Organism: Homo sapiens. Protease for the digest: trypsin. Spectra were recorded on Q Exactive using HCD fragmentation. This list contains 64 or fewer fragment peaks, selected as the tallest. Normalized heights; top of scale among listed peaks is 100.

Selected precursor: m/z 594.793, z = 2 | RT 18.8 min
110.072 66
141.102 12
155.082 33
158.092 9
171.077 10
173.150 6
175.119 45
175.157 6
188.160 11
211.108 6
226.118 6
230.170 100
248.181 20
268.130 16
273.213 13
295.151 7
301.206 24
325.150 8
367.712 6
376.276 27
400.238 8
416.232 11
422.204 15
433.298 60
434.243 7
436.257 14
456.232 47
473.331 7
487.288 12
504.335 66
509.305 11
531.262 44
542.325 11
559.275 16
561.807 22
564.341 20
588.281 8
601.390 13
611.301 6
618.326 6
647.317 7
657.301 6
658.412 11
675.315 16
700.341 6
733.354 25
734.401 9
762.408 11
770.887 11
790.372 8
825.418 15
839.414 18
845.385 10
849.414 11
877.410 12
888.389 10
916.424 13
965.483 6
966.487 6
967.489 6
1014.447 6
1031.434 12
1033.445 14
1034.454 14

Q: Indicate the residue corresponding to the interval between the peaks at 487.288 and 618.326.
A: Gap 131.038: methionine (M), residue mass 131.040.

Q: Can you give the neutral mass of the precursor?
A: First m/z − 1.00728, then × 2: 1187.571 Da.

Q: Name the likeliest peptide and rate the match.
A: [+229.1629]-AWMDGSHR, near certain, 99%

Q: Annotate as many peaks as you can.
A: 175.12 y1; 456.23 y4; 888.39 y7; 301.21 b1; 487.29 b2; 618.33 b3; 733.35 b4; 790.37 b5; 877.41 b6; 158.09 y1-17; 295.15 y2-17; 273.21 a1; 849.41 a6; 110.07 imm. H; 230.17 whole tag

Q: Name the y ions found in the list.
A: y1, y4 and y7.